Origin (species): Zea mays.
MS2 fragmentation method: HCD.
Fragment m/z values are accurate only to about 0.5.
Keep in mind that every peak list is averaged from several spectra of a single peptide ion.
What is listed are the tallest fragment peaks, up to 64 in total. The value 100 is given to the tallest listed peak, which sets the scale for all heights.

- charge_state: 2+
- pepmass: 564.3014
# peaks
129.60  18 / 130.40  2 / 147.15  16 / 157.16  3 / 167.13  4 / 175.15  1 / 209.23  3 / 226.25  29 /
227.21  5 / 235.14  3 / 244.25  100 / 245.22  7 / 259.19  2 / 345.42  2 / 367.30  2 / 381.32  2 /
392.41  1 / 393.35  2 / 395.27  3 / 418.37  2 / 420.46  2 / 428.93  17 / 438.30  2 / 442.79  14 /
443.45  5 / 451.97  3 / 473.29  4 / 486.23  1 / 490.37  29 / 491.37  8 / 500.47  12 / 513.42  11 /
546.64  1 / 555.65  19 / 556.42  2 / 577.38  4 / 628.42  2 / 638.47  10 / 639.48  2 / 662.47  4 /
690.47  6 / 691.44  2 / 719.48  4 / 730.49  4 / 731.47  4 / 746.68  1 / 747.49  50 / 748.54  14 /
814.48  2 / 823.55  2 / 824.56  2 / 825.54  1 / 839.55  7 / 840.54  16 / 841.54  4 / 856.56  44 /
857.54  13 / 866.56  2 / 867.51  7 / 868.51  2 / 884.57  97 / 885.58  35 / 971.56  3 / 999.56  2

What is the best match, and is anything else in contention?
RFADSLGHPK, 99%

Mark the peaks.
147.15	y1
244.25	y2
381.32	y3
438.30	y4
638.47	y6
971.56	y9
490.37	b4
577.38	b5
690.47	b6
747.49	b7
884.57	b8
442.79	b8^2
226.25	y2-18
473.29	b4-17
730.49	b7-17
866.56	b8-18
867.51	b8-17
662.47	a6
719.48	a7
856.56	a8
555.65	parent-18^2
491.37	b4 13C
639.48	y6 13C
691.44	b6 13C
748.54	b7 13C
868.51	b8-17 13C
885.58	b8 13C

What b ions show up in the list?
b4, b5, b6, b7 and b8.